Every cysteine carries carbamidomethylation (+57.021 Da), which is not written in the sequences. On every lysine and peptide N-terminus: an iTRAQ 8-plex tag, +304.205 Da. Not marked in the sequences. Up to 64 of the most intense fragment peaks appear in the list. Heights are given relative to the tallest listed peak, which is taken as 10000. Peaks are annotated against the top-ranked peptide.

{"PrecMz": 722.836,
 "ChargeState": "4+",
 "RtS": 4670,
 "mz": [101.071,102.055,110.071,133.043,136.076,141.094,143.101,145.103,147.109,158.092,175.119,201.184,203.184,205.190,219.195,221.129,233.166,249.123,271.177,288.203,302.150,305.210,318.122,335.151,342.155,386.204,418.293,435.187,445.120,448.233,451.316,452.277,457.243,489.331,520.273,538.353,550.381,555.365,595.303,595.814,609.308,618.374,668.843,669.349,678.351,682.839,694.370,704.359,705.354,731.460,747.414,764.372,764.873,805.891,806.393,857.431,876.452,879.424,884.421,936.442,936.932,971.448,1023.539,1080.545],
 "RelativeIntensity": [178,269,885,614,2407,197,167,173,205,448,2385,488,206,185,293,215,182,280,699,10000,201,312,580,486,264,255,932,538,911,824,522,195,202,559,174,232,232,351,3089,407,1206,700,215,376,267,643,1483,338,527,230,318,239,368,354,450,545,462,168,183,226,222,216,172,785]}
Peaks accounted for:
175.119: y1
335.151: y2
448.233: y3
595.303: y4
694.370: y5
857.431: y6
418.293: b1
489.331: b2
618.374: b3
747.414: b4
876.452: b5
1023.539: b6
1080.545: b7
609.308: b8 2+
682.839: b9 2+
764.372: b10 2+
936.442: b13 2+
158.092: y1-NH3
318.122: y2-NH3
805.891: b11-H2O 2+
342.155: internal-FGH
101.071: imm(Q)
102.055: imm(E)
110.071: imm(H)
133.043: imm(C(cam))
136.076: imm(Y)
305.210: cleaved tag
764.873: b10 2+ M+1
806.393: b11-H2O 2+ M+1
936.932: b13 2+ M+1
Peptide call: LAEEEFGHFYTQDCYVFLCR
Assignment confidence: 0.99
Close rivals: -
Chemical formula: C124[13C]7H186N31[15N]O38S2
Share of listed intensity explained: 53%
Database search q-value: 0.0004
Order not fixed by the main ion series: T11-D13

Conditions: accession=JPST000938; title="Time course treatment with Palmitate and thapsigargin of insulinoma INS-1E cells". The sample under study is from Rattus rattus. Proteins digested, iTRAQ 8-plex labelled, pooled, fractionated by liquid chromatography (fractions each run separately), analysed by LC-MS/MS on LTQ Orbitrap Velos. Sample conditions: material: INS-1E insulinoma cells; strain: INS-1E. Proteins were digested with trypsin. Fragmentation was carried out by HCD, with LTQ Orbitrap Velos as the instrument.